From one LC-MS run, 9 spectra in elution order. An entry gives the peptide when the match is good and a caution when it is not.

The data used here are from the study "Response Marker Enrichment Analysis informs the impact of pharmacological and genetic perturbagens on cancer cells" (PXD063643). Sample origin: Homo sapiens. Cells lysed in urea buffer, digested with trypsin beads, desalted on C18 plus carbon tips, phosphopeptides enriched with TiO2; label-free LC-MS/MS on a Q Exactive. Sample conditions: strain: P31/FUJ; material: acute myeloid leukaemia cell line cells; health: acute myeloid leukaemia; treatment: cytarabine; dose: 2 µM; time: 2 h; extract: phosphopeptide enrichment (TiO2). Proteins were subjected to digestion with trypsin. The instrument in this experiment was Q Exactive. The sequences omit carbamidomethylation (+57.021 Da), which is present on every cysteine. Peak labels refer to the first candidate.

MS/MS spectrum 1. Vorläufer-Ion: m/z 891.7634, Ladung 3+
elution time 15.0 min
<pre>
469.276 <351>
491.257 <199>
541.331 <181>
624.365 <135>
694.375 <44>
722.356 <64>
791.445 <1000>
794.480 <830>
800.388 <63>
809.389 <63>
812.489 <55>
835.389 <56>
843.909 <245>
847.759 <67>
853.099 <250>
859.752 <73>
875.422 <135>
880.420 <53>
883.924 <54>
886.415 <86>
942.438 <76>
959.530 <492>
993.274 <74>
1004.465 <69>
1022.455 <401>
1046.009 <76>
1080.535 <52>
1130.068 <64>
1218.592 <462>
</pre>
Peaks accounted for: y5 at 469.28, y7 +PQ at 694.38, y8 +P at 791.45, y10 +PA at 959.53, b10 at 1022.46, b12 +PV at 1218.59, b9-H2O at 875.42, b10-H2O at 1004.47, b14-NH3++ at 722.36, int PAPPQ at 491.26
Potential peptides:
* KETTSGTSTEPVKNSS(+79.97)PAPPQPAPGK: 50%
* KETTSGTSTEPVKNS(+79.97)SPAPPQPAPGK: 10%
Too few site-determining ions to place the modification firmly.

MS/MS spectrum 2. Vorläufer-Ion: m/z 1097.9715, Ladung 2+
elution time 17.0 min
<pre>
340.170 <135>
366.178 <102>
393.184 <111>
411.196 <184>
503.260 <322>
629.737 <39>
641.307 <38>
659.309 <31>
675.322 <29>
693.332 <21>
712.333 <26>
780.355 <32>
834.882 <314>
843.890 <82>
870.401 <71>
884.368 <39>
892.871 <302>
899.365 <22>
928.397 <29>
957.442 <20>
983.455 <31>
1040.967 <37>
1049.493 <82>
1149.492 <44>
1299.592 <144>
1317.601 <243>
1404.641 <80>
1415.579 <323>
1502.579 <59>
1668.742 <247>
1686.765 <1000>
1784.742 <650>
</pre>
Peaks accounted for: y5 at 503.26, y9 at 899.37, y15 at 1415.58, y20 at 1784.74, y20++ at 892.87, y21++ +A at 928.40, y24++ +PGA at 1040.97, b6 at 411.20, b10 at 693.33, b11 +S at 780.36, y7-H3PO4 at 659.31, y13-H3PO4 at 1149.49, y15-H3PO4 at 1317.60, y16-H3PO4 at 1404.64, y20-H3PO4 at 1686.77, y20-H3PO4++ at 843.89, y20-NH3++ at 884.37, b6-H2O at 393.18, b10-H2O at 675.32
Potential peptides:
* GGPGAAPGGASPASSSSAASS(+79.97)PSSGR: 75%
* GGPGAAPGGASPASSSSAAS(+79.97)SPSSGR: 15%
Too few site-determining ions to place the modification firmly.

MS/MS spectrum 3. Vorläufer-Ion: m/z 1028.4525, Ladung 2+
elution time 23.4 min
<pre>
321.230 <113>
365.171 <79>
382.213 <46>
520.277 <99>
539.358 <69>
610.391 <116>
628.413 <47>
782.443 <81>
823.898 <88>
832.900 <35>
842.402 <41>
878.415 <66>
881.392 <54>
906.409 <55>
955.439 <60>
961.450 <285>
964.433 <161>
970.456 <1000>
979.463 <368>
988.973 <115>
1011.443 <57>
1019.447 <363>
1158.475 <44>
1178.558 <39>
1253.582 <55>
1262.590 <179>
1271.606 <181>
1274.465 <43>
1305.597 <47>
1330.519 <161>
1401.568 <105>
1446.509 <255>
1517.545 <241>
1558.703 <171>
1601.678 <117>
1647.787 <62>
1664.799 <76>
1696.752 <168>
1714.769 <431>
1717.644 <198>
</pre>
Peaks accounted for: y10 at 1274.47, y12 +GD at 1446.51, y13 +A at 1517.55, y15 +SL at 1717.64, b5 at 539.36, b6 +A at 610.39, b8 +GD at 782.44, b14 at 1558.70, b3-H2O at 321.23, b12-NH3 at 1253.58, b16-H3PO4 at 1714.77, b17-H3PO4++ at 906.41, precursor-H3PO4++ at 979.46, precursor-H2O++ at 1019.45
Potential peptides:
* KPLSLAGDEETECQSS(+79.97)PK: 80%
* KPLSLAGDEETECQS(+79.97)SPK: 5%
Too few site-determining ions to place the modification firmly.

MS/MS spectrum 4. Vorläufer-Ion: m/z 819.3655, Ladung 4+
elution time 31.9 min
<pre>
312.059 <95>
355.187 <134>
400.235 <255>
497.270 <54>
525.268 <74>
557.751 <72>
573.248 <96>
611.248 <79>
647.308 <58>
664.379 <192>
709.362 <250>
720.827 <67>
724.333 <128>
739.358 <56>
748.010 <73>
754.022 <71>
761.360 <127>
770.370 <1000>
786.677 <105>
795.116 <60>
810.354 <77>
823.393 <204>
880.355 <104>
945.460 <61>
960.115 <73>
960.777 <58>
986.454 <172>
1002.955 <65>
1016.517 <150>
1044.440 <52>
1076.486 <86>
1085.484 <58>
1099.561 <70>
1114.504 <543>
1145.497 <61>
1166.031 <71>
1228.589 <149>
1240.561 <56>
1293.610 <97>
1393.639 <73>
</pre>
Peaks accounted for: y3 +PQR at 400.24, y6 +PPD at 709.36, y6++ at 355.19, y10 at 1099.56, y12 +T(+79.97)L at 1393.64, b23+++ at 810.35, y23-H3PO4++ at 1228.59, b6-NH3 at 573.25, b23-H3PO4++ at 1166.03
Potential peptides:
* (+42.01)-AGQPGHMPHGGSSNNLCHT(+79.97)LGPVHPPDPQR: 25%
* (+42.01)-AGQPGHMPHGGS(+79.97)SNNLCHTLGPVHPPDPQR: 15%
* (+42.01)-AGQPGHMPHGGSS(+79.97)NNLCHTLGPVHPPDPQR: 15%
Too few site-determining ions to place the modification firmly.

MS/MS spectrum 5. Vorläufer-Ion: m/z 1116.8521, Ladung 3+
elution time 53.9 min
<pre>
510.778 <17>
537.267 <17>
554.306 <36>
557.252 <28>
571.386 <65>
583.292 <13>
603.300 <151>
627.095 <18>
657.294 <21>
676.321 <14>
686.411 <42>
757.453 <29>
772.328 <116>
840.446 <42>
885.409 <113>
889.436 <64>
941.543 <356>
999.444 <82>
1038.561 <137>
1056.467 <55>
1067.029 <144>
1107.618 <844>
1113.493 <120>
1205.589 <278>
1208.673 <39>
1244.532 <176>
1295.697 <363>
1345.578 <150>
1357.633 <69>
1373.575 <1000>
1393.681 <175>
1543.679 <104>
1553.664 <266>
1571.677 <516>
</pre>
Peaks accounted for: y5 at 571.39, y6 +D at 686.41, y7 +A at 757.45, y9 +PS at 941.54, y11 +PS(+79.97) at 1205.59, y11++ at 603.30, y13 +ST at 1393.68, y17++ at 889.44, b6 at 657.29, b7 +D at 772.33, b8 +I at 885.41, b9 +N at 999.44, b10 +G at 1056.47, b11 +G at 1113.49, b11++ at 557.25, b12 +M at 1244.53, b13 +E at 1373.58, b15 +PT at 1571.68, y11-H3PO4 at 1107.62, y11-H3PO4++ at 554.31, y12-H3PO4 at 1208.67, y13-H3PO4 at 1295.70, y17-H3PO4++ at 840.45, b15-H2O at 1553.66, a13 at 1345.58, a15 at 1543.68
Potential peptides:
* RDPSSNDINGGMEPTPSTVSTPS(+79.97)PSADLLGLR: 99%
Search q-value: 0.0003

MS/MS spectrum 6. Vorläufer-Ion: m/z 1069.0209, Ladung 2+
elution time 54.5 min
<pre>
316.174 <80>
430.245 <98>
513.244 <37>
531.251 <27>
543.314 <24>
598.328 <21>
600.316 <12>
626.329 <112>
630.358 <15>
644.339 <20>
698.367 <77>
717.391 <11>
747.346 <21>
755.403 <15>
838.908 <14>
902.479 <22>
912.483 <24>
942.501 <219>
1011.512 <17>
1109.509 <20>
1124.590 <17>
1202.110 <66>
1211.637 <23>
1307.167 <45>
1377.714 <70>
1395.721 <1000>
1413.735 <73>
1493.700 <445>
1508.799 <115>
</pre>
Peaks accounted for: y4 at 430.25, y6 +SL at 630.36, y7 +S at 717.39, y9 +PQ at 942.50, y10 +S(+79.97) at 1109.51, y14 at 1493.70, y14++ at 747.35, b6 at 531.25, b7 +L at 644.34, y10-H3PO4 at 1011.51, y11-H3PO4 at 1124.59, y12-H3PO4 at 1211.64, y14-H3PO4 at 1395.72, y14-H3PO4++ at 698.37, y15-H3PO4 at 1508.80, y18-H3PO4++ at 912.48, b6-H2O at 513.24, b7-H2O at 626.33
Potential peptides:
* GGTPAFLPSSLS(+79.97)PQSSLPASR: 98%
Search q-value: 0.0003

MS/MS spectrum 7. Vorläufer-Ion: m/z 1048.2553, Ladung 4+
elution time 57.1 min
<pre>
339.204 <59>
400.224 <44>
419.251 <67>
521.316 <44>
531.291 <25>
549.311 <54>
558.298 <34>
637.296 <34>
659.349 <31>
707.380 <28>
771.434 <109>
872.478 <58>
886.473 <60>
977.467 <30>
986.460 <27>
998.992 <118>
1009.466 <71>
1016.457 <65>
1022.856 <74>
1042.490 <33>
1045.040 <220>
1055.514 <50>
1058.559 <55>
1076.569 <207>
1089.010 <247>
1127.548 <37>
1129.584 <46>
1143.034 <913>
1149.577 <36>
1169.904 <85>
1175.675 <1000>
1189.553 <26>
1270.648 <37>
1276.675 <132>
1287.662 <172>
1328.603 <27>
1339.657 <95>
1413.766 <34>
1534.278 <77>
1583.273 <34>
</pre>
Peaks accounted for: y7 at 771.43, y8 +T at 872.48, y10 +GF at 1076.57, y12 +TV at 1276.68, y13 +H at 1413.77, y13++ at 707.38, y20++ at 1045.04, y29++ at 1534.28, y30+++ +P at 1055.51, y10-H2O at 1058.56
Potential peptides:
* TVSS(+79.97)PIPYTPS(+79.97)PSSSRPISPGLSYASHTVGFTPPTSLTR: 20%
* TVSSPIPYTPS(+79.97)PSSSRPIS(+79.97)PGLSYASHTVGFTPPTSLTR: 10%
* TVSSPIPYT(+79.97)PS(+79.97)PSSSRPISPGLSYASHTVGFTPPTSLTR: 5%
Too few site-determining ions to place the modification firmly.

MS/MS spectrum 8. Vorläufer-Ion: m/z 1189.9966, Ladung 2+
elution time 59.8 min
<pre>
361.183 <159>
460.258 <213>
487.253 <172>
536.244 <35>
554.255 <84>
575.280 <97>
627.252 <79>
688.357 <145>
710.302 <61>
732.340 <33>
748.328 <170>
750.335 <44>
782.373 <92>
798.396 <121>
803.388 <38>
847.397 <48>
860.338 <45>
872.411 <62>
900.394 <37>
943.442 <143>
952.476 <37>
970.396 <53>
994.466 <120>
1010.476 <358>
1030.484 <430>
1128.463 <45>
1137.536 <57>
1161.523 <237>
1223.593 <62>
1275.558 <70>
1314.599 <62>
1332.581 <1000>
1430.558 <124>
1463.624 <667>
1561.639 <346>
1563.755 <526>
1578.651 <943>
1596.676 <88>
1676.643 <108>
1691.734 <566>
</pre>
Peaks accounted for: y3 +ADR at 361.18, y4 +V at 460.26, y5 +D at 575.28, y6 +L at 688.36, y7 +D at 803.39, y8 +S(+79.97) at 970.40, y10 +SA at 1128.46, y13 +GNM at 1430.56, y15 +DM at 1676.64, y8-H3PO4 at 872.41, y9-H3PO4 at 943.44, y10-H3PO4 at 1030.48, y11-H3PO4 at 1161.52, y12-H3PO4 at 1275.56, y13-H3PO4 at 1332.58, y14-H3PO4 at 1463.62, y15-H3PO4 at 1578.65, y16-H3PO4 at 1691.73
Potential peptides:
* SQSSSLLDMGNMSAS(+79.97)DLDVADR: 99%
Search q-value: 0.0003

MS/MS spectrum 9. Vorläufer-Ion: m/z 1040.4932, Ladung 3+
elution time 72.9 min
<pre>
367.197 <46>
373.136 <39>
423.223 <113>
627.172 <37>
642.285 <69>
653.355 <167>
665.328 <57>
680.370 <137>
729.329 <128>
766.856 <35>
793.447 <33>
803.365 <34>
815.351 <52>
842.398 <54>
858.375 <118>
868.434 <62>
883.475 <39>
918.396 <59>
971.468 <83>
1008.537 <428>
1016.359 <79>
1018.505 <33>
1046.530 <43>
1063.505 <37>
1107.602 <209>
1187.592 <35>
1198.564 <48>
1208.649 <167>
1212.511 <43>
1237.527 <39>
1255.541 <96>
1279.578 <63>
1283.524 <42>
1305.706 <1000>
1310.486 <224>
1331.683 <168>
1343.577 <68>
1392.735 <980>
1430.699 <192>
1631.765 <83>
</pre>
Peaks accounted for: y3 +FEK at 423.22, y7 at 793.45, y9 +SQ at 1008.54, y10 +V at 1107.60, y11 +T at 1208.65, y12 +P at 1305.71, y12++ at 653.36, y13 +S at 1392.74, int DADA at 373.14
Potential peptides:
* FNGS(+79.97)TEALDKLDADAVSPTVSQLSAVFEK: 35%
* FNGSTEALDKLDADAVS(+79.97)PTVSQLSAVFEK: 25%
* FNGST(+79.97)EALDKLDADAVSPTVSQLSAVFEK: 25%
Too few site-determining ions to place the modification firmly.